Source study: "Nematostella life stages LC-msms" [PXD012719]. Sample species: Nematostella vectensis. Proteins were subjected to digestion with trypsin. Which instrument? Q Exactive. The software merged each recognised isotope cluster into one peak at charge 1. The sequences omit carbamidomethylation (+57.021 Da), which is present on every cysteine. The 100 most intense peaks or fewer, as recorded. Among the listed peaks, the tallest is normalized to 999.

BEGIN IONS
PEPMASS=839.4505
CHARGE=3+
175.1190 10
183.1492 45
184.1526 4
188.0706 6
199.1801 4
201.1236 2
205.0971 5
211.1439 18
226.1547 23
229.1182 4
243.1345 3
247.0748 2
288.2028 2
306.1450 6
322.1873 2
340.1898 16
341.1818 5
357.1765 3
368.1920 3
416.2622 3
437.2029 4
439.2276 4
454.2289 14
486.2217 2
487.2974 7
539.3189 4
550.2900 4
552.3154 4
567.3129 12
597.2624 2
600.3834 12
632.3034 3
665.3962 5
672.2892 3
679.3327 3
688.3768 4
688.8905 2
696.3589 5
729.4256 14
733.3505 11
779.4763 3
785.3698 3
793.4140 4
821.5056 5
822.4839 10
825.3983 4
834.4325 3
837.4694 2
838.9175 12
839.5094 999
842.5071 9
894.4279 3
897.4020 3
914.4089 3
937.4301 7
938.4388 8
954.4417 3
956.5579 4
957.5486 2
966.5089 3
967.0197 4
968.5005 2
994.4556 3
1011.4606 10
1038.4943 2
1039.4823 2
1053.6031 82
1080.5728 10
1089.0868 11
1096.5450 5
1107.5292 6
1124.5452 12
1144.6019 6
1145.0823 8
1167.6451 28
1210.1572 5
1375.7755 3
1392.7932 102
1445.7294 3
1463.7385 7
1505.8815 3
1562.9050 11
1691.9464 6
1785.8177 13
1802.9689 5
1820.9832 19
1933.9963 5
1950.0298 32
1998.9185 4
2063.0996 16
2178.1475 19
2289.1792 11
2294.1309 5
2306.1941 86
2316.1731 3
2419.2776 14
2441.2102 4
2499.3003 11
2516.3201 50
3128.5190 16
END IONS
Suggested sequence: PIENLEEEGLPKNPNLELAQLR, 99%
Modifications: none
Molecular formula: C110H182N30O37
Mass error: +0.6 ppm
Matched intensity: 39%
Backbone bonds with an ion: 20 of 21
From protein: 26S proteasome non-ATPase regulatory subunit 6 (NEMVEDRAFT_v1g195005, A7SZN8)
Position in protein: 2-23
Precursor neutral mass: 2515.330 Da
Peak annotations: 175.1190 is y1; 183.1492 is a2; 184.1526 is a2 isotope; 211.1439 is b2; 226.1547 is internal PK; 243.1345 is internal IE; 288.2028 is y2; 340.1898 is b3; 357.1765 is internal IEN; 416.2622 is y3; 437.2029 is b4-NH3; 439.2276 is internal NPNL; 454.2289 is b4; 486.2217 is internal ENLE; 487.2974 is y4; 539.3189 is a5; 550.2900 is b5-NH3; 567.3129 is b5; 600.3834 is y5; 679.3327 is b6-NH3; 696.3589 is b6; 729.4256 is y6; 825.3983 is b7; 837.4694 is y15-H2O^2; 842.5071 is y7; 954.4417 is b8; 956.5579 is y8; 966.5089 is y17-H2O^2; 1011.4606 is b9; 1053.6031 is y9; 1080.5728 is y19-NH3^2; 1089.0868 is y19^2; 1096.5450 is a10; 1107.5292 is b10-NH3; 1124.5452 is b10; 1144.6019 is y20-H2O^2; 1145.0823 is y20-NH3^2; 1167.6451 is y10; 1375.7755 is y12-NH3; 1392.7932 is y12; 1445.7294 is b13-H2O; 1463.7385 is b13; 1505.8815 is y13; 1562.9050 is y14; 1691.9464 is y15; 1802.9689 is y16-H2O; 1820.9832 is y16; 1950.0298 is y17; 2063.0996 is y18; 2289.1792 is y20-NH3; 2306.1941 is y20; 2419.2776 is y21; 2516.3201 is precursor